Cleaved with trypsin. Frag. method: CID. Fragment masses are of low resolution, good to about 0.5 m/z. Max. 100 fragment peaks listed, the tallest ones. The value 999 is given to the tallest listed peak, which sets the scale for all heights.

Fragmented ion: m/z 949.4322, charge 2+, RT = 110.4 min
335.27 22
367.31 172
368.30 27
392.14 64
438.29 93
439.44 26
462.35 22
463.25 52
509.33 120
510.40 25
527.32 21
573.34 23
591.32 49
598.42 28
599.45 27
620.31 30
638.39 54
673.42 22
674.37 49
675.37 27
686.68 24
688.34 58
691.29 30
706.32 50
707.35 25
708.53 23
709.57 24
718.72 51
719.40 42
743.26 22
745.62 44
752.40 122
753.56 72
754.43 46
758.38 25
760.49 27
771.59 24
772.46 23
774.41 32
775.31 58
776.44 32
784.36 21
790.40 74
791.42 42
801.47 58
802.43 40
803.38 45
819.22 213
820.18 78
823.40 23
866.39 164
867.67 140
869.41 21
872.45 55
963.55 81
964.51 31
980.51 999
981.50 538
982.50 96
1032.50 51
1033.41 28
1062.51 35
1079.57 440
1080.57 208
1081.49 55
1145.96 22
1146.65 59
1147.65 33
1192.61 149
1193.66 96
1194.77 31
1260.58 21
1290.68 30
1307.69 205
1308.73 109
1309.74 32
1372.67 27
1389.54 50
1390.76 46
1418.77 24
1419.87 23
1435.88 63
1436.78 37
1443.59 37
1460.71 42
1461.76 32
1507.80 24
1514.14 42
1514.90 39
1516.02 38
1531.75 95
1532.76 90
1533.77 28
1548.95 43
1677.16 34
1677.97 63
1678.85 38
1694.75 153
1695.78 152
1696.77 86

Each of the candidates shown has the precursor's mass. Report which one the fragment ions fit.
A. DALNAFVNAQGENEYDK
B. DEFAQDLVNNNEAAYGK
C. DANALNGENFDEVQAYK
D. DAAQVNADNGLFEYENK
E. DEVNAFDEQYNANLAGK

DEFAQDLVNNNEAAYGK, candidate B. Counting the matched b and y ions gives 4 for A, 24 for B, 5 for C, 2 for D and 3 for E.

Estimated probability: 99%
Assigned peaks:
367.31 → y3
438.29 → y4
509.33 → y5
638.39 → y6
752.40 → y7
866.39 → y8
980.51 → y9
1079.57 → y10
1192.61 → y11
1307.69 → y12
392.14 → b3
463.25 → b4
591.32 → b5
706.32 → b6
1032.50 → b9
1146.65 → b10
1260.58 → b11
1460.71 → b13
1531.75 → b14
1694.75 → b15
620.31 → y6-H2O
963.55 → y9-NH3
1062.51 → y10-NH3
1290.68 → y12-NH3
1418.77 → y13-NH3
573.34 → b5-H2O
688.34 → b6-H2O
801.47 → b7-H2O
1372.67 → b12-NH3
1443.59 → b13-NH3
819.22 → b7 or y15-NH3^2
368.30 → y3 13C
439.44 → y4 13C
510.40 → y5 13C
707.35 → b6 13C
753.56 → y7 13C
964.51 → y9-NH3 13C
981.50 → y9 13C
1033.41 → b9 13C
1080.57 → y10 13C
1147.65 → b10 13C
1193.66 → y11 13C
1308.73 → y12 13C
1419.87 → y13-NH3 13C
1461.76 → b13 13C
1532.76 → b14 13C
1695.78 → b15 13C